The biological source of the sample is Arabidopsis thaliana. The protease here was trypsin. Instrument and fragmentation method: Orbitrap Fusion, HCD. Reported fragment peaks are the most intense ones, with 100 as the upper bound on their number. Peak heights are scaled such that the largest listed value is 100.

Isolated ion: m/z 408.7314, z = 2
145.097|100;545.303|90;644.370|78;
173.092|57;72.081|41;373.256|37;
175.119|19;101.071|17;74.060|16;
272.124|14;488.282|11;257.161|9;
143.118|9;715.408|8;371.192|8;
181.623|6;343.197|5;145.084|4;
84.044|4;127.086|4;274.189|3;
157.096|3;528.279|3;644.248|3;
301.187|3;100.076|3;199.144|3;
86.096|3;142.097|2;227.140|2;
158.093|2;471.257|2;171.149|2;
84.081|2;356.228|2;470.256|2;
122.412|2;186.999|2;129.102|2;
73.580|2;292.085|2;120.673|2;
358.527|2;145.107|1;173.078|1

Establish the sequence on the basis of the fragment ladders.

With m/z 408.7314 and charge 2+, the precursor has a neutral mass of 815.448 Da.

y-ion ladder, read starting at the C-terminus, from H2O plus a proton (19.018):
y1 175.119: +156.101 = R
y2 274.189: +99.070 = V
y3 373.256: +99.067 = V
y4 488.282: +115.026 = D
y5 545.303: +57.021 = G
y6 644.370: +99.067 = V
y7 715.408: +71.038 = A
The whole peptide (MH+) lies 101.05 above the last y ion, matching T

The spectrum matches TAVGDVVR, whose calculated mass is 815.450 Da.

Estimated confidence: 99%
Annotated peaks:
72.081	V immonium
74.060	a1
129.102	internal-VG-CO
145.097	a2
157.096	internal-VG
158.093	y1-NH3
171.149	internal-VV-CO
173.092	b2
175.119	y1
199.144	internal-VV
257.161	y2-NH3
272.124	internal-VGD
274.189	y2
356.228	y3-NH3
371.192	internal-VGDV
373.256	y3
471.257	y4-NH3
488.282	y4
528.279	y5-NH3
545.303	y5
644.370	y6
715.408	y7